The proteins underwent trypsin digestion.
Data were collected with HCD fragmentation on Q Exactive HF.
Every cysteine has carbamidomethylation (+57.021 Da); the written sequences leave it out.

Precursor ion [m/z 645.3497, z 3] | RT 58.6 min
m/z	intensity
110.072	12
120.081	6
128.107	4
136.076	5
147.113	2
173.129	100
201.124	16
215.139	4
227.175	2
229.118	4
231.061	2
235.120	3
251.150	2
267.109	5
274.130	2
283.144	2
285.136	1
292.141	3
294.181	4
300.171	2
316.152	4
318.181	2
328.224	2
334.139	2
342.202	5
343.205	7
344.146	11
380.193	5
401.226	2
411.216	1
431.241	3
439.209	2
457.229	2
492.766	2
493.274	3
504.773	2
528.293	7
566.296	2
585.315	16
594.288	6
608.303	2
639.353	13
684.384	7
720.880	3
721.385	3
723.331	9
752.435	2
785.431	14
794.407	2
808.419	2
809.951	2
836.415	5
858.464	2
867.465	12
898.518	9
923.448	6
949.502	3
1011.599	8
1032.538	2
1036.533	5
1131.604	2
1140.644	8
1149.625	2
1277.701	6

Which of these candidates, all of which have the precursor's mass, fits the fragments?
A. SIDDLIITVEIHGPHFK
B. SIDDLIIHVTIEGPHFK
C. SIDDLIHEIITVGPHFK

Pick C, SIDDLIHEIITVGPHFK.

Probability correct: 99%
Matched peaks: 173.129 [a2], 585.315 [y5], 201.124 [b2], 785.431 [y7], 639.353 [y11(2+)], 110.072 [H immonium], 867.465 [y15(2+)], 344.146 [internal IDD], 898.518 [y8], 1140.644 [y10], 1011.599 [y9], 684.384 [y6], 528.293 [y4], 120.081 [F immonium], 1277.701 [y11], 923.448 [b8], 267.109 [internal HE], 1036.533 [b9], 342.202 [internal DLI], 380.193 [internal IHE], 294.181 [y2], 215.139 [internal IT], 229.118 [internal ID], 316.152 [b3], 431.241 [y3], 493.274 [internal LIHE], 235.120 [internal PH], 292.141 [internal GPH], 251.150 [internal IH], 794.407 [b7], 457.229 [internal IDDL], 439.209 [internal GPHF], 231.061 [internal DD], 809.951 [y14(2+)], 1131.604 [b10-H2O], 328.224 [internal IIT], 1149.625 [b10], 858.464 [y15-H2O(2+)], 147.113 [y1], 752.435 [y13(2+)], 227.175 [internal LI], 285.136 [internal HF]